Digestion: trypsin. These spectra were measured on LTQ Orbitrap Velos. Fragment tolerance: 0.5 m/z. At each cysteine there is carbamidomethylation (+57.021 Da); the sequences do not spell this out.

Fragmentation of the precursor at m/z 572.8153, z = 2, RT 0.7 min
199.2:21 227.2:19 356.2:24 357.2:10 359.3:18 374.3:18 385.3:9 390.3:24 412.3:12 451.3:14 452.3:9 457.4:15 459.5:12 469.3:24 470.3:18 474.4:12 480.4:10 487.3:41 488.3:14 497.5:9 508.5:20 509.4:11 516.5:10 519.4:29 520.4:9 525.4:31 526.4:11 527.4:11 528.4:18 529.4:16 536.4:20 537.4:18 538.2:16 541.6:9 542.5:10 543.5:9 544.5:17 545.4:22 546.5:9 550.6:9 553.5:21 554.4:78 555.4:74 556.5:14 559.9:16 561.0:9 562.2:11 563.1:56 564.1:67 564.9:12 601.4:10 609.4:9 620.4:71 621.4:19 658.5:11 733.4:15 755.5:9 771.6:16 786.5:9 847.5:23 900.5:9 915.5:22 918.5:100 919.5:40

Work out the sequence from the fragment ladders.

The precursor appears at m/z 572.8153 with charge 2+; its neutral mass is 1143.616 Da.

For the y series, read from the C-terminus and start from water plus a proton (19.018):
y ion 390.3: +371.3 = a gap of unknown composition
y ion 519.4: +129.1 = E
y ion 620.4: +101.0 = T
y ion 733.4: +113.0 = L/I
y ion 847.5: +114.1 = N
y ion 918.5: +71.0 = A
Beyond the last y ion, up to the whole peptide (MH+): 226.1 = a gap that could be E + P, or L/I + L/I

b ladder, read from the N-terminal end, beginning with a proton (1.007):
b2 227.2: +226.2 = a gap that could be E + P, or L/I + L/I
b4 412.3: +185.1 = a gap that could be A + N, or G + K/Q
b5 525.4: +113.1 = L/I
b7 755.5: +230.1 = a gap that could be D + D, or E + T, or M + V
Mass difference, last b ion to MH+ minus H2O: 371.1 = a gap of unknown composition

Result: [gap 226.2]ANLTE[gap 371.3], incomplete where a mass is shown. Any L could be I.

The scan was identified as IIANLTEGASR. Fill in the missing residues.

II weighs 226.168, for the gap of 226.2.
GASR weighs 371.192, for the gap of 371.3.
Whole peptide: calculated 1143.625 Da, measured 1143.616.

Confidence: 99%
Assignments: 199.2 is a2, 227.2 is b2, 390.3 is y4, 412.3 is b4, 516.5 is y10 2+, 519.4 is y5, 520.4 is y5 isotope, 525.4 is b5, 526.4 is b5 isotope, 564.1 is precursor-H2O 2+, 609.4 is b6-NH3, 620.4 is y6, 621.4 is y6 isotope, 733.4 is y7, 755.5 is b7, 847.5 is y8, 900.5 is y9-H2O, 918.5 is y9, 919.5 is y9 isotope